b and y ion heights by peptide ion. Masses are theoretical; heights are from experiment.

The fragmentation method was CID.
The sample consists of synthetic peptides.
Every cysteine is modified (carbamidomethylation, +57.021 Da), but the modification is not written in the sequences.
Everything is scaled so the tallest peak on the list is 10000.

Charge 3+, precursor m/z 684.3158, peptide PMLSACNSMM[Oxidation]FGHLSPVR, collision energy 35
> 229.101/933 "b2"
> 274.187/36 "y2"
> 342.185/772 "b3"
> 354.711/197 "y6(2+)"
> 371.240/553 "y3"
> 383.222/101 "y7(2+)"
> 429.217/452 "b4"
> 456.756/146 "y8(2+)"
> 458.272/1091 "y4"
> 500.254/392 "b5"
> 530.274/263 "y9(2+)"
> 571.356/1043 "y5"
> 595.794/420 "y10(2+)"
> 639.310/583 "y11(2+)"
> 660.284/323 "b6"
> 696.332/515 "y12(2+)"
> 708.415/375 "y6"
> 740.796/537 "b13(2+)"
> 765.437/545 "y7"
> 774.327/292 "b7"
> 776.347/2744 "y13(2+)"
> 797.338/670 "b14(2+)"
> 811.865/2356 "y14(2+)"
> 840.854/203 "b15(2+)"
> 855.381/7612 "y15(2+)"
> 911.923/10000 "y16(2+)"
> 912.505/10000 "y8"
> 938.914/515 "b17(2+)"
> 977.444/1449 "y17(2+)"
> 992.400/176 "b9"
> 1059.540/204 "y9"
> 1139.435/155 "b10"
> 1190.581/57 "y10"
> 1277.613/10 "y11"
> 1286.504/8 "b11"
> 1343.525/19 "b12"
> 1391.656/105 "y12"
> 1551.687/11 "y13"

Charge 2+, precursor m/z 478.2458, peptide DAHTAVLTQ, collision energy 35
> 147.076/2544 "y1"
> 187.071/71 "b2"
> 213.093/198 "b4(2+)"
> 248.124/6055 "y2"
> 298.145/27 "b6(2+)"
> 324.130/207 "b3"
> 354.687/58 "b7(2+)"
> 361.208/4165 "y3"
> 385.214/69 "y7(2+)"
> 405.211/772 "b8(2+)"
> 420.732/177 "y8(2+)"
> 425.178/119 "b4"
> 460.277/2656 "y4"
> 496.215/569 "b5"
> 531.314/49 "y5"
> 595.283/6509 "b6"
> 632.361/160 "y6"
> 708.367/10000 "b7"
> 769.420/66 "y7"
> 809.415/9009 "b8"

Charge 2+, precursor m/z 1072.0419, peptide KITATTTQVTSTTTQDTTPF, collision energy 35
> 343.234/162 "b3"
> 364.187/739 "y3"
> 414.271/399 "b4"
> 465.234/105 "y4"
> 515.319/575 "b5"
> 523.298/24 "b10(2+)"
> 566.814/67 "b11(2+)"
> 580.261/423 "y5"
> 616.366/728 "b6"
> 617.338/181 "b12(2+)"
> 708.320/720 "y6"
> 717.414/1543 "b7"
> 718.386/328 "b14(2+)"
> 782.415/657 "b15(2+)"
> 809.368/893 "y7"
> 839.928/701 "b16(2+)"
> 845.473/3494 "b8"
> 890.452/995 "b17(2+)"
> 910.415/1357 "y8"
> 940.976/5347 "b18(2+)"
> 944.541/8525 "b9"
> 989.502/463 "b19(2+)"
> 1011.463/873 "y9"
> 1045.589/5190 "b10"
> 1098.495/972 "y10"
> 1132.621/2358 "b11"
> 1199.543/3884 "y11"
> 1233.668/2971 "b12"
> 1298.611/1620 "y12"
> 1334.716/2037 "b13"
> 1426.670/842 "y13"
> 1435.764/1699 "b14"
> 1527.717/518 "y14"
> 1563.822/2046 "b15"
> 1628.765/374 "y15"
> 1678.849/981 "b16"
> 1729.813/462 "y16"
> 1779.897/1688 "b17"
> 1800.850/267 "y17"
> 1880.945/10000 "b18"
> 1901.897/346 "y18"

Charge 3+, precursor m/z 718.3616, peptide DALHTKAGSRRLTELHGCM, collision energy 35
> 219.111/20 "b4(2+)"
> 300.155/124 "b3"
> 309.130/31 "y5(2+)"
> 310.089/468 "y2"
> 367.110/506 "y3"
> 369.201/46 "b7(2+)"
> 397.711/42 "b8(2+)"
> 424.175/108 "y7(2+)"
> 437.214/651 "b4"
> 441.227/29 "b9(2+)"
> 504.169/811 "y4"
> 519.278/151 "b10(2+)"
> 538.262/765 "b5"
> 597.329/1022 "b11(2+)"
> 617.253/1199 "y5"
> 636.819/937 "y10(2+)"
> 653.871/2205 "b12(2+)"
> 666.357/630 "b6"
> 680.335/10000 "y11(2+)"
> 704.394/790 "b13(2+)"
> 737.394/146 "b7"
> 744.364/2065 "y13(2+)"
> 746.296/248 "y6"
> 768.916/4124 "b14(2+)"
> 794.416/241 "b8"
> 808.411/3325 "y14(2+)"
> 825.458/1841 "b15(2+)"
> 847.344/298 "y7"
> 858.935/9116 "y15(2+)"
> 881.448/436 "b9"
> 893.987/8896 "b16(2+)"
> 922.498/3735 "b17(2+)"
> 927.465/7573 "y16(2+)"
> 960.428/229 "y8"
> 984.007/1155 "y17(2+)"
> 1002.513/249 "b18(2+)"
> 1019.525/46 "y18(2+)"
> 1037.549/71 "b10"
> 1116.529/102 "y9"
> 1193.650/59 "b11"
> 1272.630/40 "y10"
> 1359.662/4 "y11"

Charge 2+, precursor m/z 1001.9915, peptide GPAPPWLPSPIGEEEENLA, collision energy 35
> 317.182/81 "y3"
> 323.171/134 "b4"
> 420.224/124 "b5"
> 446.225/123 "y4"
> 575.267/1879 "y5"
> 606.303/9253 "b6"
> 704.310/1445 "y6"
> 719.388/10000 "b7"
> 816.440/750 "b8"
> 833.352/521 "y7"
> 890.374/2013 "y8"
> 903.472/3584 "b9"
> 1100.511/2008 "y10"
> 1113.609/4023 "b11"
> 1170.631/252 "b12"
> 1187.543/312 "y11"
> 1284.595/8281 "y12"
> 1299.673/2079 "b13"
> 1397.679/6162 "y13"
> 1428.716/1089 "b14"
> 1557.758/840 "b15"
> 1583.759/92 "y14"
> 1680.812/293 "y15"
> 1686.801/1108 "b16"
> 1777.864/1260 "y16"
> 1800.844/486 "b17"

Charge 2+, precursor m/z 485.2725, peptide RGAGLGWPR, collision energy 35
> 175.119/2417 "y1"
> 214.130/275 "b2"
> 228.140/222 "b5(2+)"
> 258.140/355 "y4(2+)"
> 272.172/2040 "y2"
> 285.167/258 "b3"
> 342.188/396 "b4"
> 343.193/296 "y6(2+)"
> 378.711/477 "y7(2+)"
> 398.217/590 "b8(2+)"
> 407.222/677 "y8(2+)"
> 455.272/3557 "b5"
> 458.251/3286 "y3"
> 512.294/2214 "b6"
> 515.273/1517 "y4"
> 628.357/560 "y5"
> 685.378/1072 "y6"
> 698.373/10000 "b7"
> 756.415/1420 "y7"
> 795.426/2416 "b8"
> 813.437/6133 "y8"

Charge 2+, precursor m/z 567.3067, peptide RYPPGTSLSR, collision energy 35
> 175.119/717 "y1"
> 262.151/216 "y2"
> 286.153/41 "b5(2+)"
> 320.172/2744 "b2"
> 336.677/88 "b6(2+)"
> 359.198/449 "y7(2+)"
> 375.235/150 "y3"
> 380.193/20 "b7(2+)"
> 407.725/3333 "y8(2+)"
> 417.224/275 "b3"
> 462.267/398 "y4"
> 480.251/485 "b9(2+)"
> 489.256/150 "y9(2+)"
> 514.277/321 "b4"
> 563.315/102 "y5"
> 571.299/96 "b5"
> 620.336/453 "y6"
> 672.346/717 "b6"
> 717.389/1367 "y7"
> 759.378/1388 "b7"
> 814.442/10000 "y8"
> 872.462/1887 "b8"
> 959.495/3040 "b9"
> 977.505/6460 "y9"